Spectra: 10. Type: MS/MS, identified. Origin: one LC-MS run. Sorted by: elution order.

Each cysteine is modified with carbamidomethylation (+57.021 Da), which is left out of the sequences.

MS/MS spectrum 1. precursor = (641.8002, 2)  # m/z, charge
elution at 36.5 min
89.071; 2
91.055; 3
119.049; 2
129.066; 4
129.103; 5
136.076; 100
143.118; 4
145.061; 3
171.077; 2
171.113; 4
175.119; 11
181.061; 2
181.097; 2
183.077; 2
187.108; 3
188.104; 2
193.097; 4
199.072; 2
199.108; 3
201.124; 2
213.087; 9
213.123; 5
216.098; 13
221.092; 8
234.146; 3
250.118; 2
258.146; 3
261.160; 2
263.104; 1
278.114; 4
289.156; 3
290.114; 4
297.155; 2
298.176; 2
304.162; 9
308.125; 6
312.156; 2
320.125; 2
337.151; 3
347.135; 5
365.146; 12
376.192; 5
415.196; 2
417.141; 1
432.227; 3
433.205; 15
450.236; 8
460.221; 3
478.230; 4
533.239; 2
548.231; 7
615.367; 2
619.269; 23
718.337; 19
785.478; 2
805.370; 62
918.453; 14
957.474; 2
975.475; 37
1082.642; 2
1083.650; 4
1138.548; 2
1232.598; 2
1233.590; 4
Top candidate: SGYGLSVADEER
Estimated confidence: secure, 99%
Explained peaks: 136.076 [immonium Y], 143.118 [internal-GL-CO], 145.061 [b2], 171.113 [internal-GL], 175.119 [y1], 187.108 [internal-SV], 193.097 [internal-GY-CO], 201.124 [internal-LS], 221.092 [internal-GY], 258.146 [internal-GLS], 278.114 [internal-GYG], 290.114 [b3-H2O], 304.162 [y2], 308.125 [b3], 337.151 [a4], 347.135 [b4-H2O], 365.146 [b4], 415.196 [y3-H2O], 433.205 [y3], 450.236 [a5], 460.221 [b5-H2O], 478.230 [b5], 548.231 [y4], 619.269 [y5], 718.337 [y6], 805.370 [y7], 918.453 [y8], 957.474 [y9-H2O], 975.475 [y9], 1138.548 [y10]

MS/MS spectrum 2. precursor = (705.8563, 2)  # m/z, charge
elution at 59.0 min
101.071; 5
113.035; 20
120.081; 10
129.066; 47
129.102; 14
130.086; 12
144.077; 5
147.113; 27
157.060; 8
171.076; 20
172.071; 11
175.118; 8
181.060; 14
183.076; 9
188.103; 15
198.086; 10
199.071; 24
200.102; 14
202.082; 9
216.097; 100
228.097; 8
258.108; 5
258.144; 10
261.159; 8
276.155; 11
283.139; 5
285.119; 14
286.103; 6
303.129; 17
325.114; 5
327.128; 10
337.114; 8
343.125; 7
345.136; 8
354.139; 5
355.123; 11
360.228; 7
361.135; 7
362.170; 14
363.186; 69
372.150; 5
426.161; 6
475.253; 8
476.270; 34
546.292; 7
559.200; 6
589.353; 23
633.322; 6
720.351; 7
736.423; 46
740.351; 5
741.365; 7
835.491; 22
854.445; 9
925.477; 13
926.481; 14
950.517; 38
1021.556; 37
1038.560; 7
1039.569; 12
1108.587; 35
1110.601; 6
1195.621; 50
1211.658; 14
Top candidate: TNSSADVFLISEK
Estimated confidence: secure, 99%
Explained peaks: 120.081 [immonium F], 129.102 [y1-H2O], 130.086 [y1-NH3], 147.113 [y1], 188.103 [a2], 198.086 [b2-H2O], 199.071 [b2-NH3], 202.082 [internal-NS], 216.097 [b2], 258.144 [y2-H2O], 261.159 [internal-FL], 276.155 [y2], 285.119 [b3-H2O], 286.103 [b3-NH3], 303.129 [b3], 360.228 [internal-VFL], 361.135 [internal-SSAD], 362.170 [internal-DVF], 363.186 [y3], 372.150 [b4-H2O], 475.253 [internal-DVFL], 476.270 [y4], 559.200 [b6-NH3], 589.353 [y5], 736.423 [y6], 835.491 [y7], 950.517 [y8], 1021.556 [y9], 1108.587 [y10], 1195.621 [y11]

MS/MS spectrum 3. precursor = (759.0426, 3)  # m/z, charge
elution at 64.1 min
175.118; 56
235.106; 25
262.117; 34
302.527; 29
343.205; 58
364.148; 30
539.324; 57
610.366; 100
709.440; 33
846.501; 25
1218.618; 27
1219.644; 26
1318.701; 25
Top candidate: GGFYAEYAVVDQEHVAPVPAR
Estimated confidence: probable, 90%
Explained peaks: 175.118 [y1], 235.106 [internal-YA], 262.117 [b3], 343.205 [y3], 364.148 [internal-YAE], 539.324 [y5], 610.366 [y6], 709.440 [y7], 846.501 [y8], 1218.618 [y11]

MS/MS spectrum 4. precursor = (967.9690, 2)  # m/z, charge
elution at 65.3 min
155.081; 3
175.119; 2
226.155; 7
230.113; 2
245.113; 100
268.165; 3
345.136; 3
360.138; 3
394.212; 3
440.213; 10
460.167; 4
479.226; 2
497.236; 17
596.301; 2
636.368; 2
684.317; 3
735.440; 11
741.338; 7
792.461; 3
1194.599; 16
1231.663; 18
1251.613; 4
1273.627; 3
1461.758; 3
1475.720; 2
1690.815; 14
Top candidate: TGADDPKPLEAVGPLGGDPE
Estimated confidence: probable, 90%
Explained peaks: 155.081 [internal-GP], 226.155 [internal-PK], 230.113 [b3], 245.113 [y2], 268.165 [internal-GPL], 345.136 [b4], 360.138 [y3], 440.213 [internal-PLGGD], 460.167 [b5], 636.368 [internal-PKPLEA], 684.317 [y7], 741.338 [y8], 1194.599 [b12], 1251.613 [b13], 1461.758 [b15], 1690.815 [b18]

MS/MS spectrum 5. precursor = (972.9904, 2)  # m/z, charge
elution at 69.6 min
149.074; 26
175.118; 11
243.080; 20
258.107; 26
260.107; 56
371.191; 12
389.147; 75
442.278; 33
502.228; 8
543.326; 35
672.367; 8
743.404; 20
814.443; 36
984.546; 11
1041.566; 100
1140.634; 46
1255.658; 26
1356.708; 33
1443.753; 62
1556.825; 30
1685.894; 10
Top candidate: MQELSTDVGGIAAETPGIR
Estimated confidence: secure, 99%
Explained peaks: 175.118 [y1], 243.080 [b2-NH3], 258.107 [internal-QE], 260.107 [b2], 371.191 [internal-QEL], 389.147 [b3], 442.278 [y4], 502.228 [b4], 543.326 [y5], 672.367 [y6], 743.404 [y7], 814.443 [y8], 984.546 [y10], 1041.566 [y11], 1140.634 [y12], 1255.658 [y13], 1356.708 [y14], 1443.753 [y15], 1556.825 [y16], 1685.894 [y17]

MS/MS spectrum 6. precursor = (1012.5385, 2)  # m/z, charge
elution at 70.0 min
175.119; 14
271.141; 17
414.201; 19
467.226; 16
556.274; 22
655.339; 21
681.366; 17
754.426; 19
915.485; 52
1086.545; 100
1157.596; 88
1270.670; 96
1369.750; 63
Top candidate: AAVGAADVVIAGNPTLAEAASR
Estimated confidence: probable, 90%
Explained peaks: 175.119 [y1], 556.274 [b7], 655.339 [b8], 915.485 [y9], 1086.545 [y11], 1157.596 [y12], 1270.670 [y13], 1369.750 [y14]

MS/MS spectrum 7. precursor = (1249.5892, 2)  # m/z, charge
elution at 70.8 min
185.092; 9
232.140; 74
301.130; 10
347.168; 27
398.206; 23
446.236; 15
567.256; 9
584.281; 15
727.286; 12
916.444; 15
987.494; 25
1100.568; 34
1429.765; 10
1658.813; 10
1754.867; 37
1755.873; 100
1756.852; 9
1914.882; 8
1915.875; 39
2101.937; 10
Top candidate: SPVNWCPNDQTVLANEQVVDGR
Estimated confidence: probable, 90%
Explained peaks: 185.092 [b2], 232.140 [y2], 301.130 [internal-NW], 347.168 [y3], 398.206 [b4], 446.236 [y4], 567.256 [b5-NH3], 584.281 [b5], 727.286 [b6-NH3], 916.444 [y8], 987.494 [y9], 1100.568 [y10], 1754.867 [y16], 1914.882 [y17]

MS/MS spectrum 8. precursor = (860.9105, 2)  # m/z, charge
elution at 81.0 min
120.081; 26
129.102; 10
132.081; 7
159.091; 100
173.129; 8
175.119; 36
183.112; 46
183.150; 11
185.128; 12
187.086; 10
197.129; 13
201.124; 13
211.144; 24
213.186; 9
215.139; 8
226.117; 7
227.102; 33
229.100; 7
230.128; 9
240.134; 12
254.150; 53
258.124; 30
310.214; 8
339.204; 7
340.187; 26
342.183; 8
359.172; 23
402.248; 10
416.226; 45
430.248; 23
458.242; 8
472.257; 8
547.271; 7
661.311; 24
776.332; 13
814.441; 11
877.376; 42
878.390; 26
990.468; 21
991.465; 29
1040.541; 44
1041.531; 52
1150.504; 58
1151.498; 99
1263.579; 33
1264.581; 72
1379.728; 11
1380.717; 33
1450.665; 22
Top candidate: VTAWLCITDNMPSGR
Estimated confidence: secure, 99%
Explained peaks: 159.091 [immonium W], 173.129 [a2], 175.119 [y1], 183.112 [b2-H2O], 197.129 [internal-IT-H2O], 201.124 [b2], 215.139 [internal-IT], 229.100 [internal-MP], 230.128 [internal-AW-CO], 254.150 [b3-H2O], 258.124 [internal-AW], 359.172 [internal-TAW], 416.226 [y4], 430.248 [a4], 458.242 [b4], 472.257 [internal-TAWL], 547.271 [y5], 661.311 [y6], 776.332 [y7], 877.376 [y8], 990.468 [y9], 1150.504 [y10], 1263.579 [y11]

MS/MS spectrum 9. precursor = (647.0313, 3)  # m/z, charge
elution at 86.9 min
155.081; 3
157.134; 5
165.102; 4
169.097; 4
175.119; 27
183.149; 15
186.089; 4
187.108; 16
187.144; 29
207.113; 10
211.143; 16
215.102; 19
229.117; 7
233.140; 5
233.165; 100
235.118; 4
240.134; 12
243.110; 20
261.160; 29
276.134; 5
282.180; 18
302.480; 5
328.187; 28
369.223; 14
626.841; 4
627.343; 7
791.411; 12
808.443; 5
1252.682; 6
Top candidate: FILDVVPLAYPEGRPPR
Estimated confidence: probable, 90%
Explained peaks: 175.119 [y1], 183.149 [internal-PL-CO], 187.108 [internal-DV-CO], 211.143 [internal-PL], 215.102 [internal-DV], 229.117 [internal-LD], 233.165 [a2], 261.160 [b2], 282.180 [internal-PLA], 328.187 [internal-LDV], 369.223 [y3], 626.841 [y11++], 791.411 [y7-NH3], 808.443 [y7], 1252.682 [y11]

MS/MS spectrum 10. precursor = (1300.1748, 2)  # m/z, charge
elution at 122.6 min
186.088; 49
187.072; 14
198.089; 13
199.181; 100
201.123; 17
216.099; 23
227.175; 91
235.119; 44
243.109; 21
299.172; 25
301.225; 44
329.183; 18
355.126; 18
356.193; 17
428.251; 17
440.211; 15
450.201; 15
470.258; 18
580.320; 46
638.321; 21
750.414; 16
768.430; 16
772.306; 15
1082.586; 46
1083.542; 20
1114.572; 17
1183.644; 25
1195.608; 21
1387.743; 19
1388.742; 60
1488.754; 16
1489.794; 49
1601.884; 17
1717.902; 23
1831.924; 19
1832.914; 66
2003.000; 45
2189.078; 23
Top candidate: LLGQGEGIDDLTGFTPHVFVQSLVG
Estimated confidence: probable, 90%
Explained peaks: 186.088 [internal-GQ], 187.072 [internal-GE], 198.089 [internal-QS-H2O], 199.181 [a2], 201.123 [internal-SL], 216.099 [internal-QS], 227.175 [b2], 235.119 [internal-PH], 243.109 [internal-GQG], 299.172 [internal-LGQ], 329.183 [internal-QSL], 356.193 [internal-LGQG], 428.251 [internal-VQSL], 580.320 [b6-H2O], 638.321 [b7-NH3], 750.414 [b8-H2O], 768.430 [b8], 1082.586 [y10], 1183.644 [y11], 1195.608 [b12-NH3], 1387.743 [y13], 1601.884 [y15], 1831.924 [y17], 1832.914 [b18-H2O]

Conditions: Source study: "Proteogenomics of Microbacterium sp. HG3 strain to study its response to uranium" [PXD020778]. Species of origin: Microbacterium sp. Sample conditions: strain: HG3. The sample was digested using trypsin. Acquisition was done on Q Exactive HF.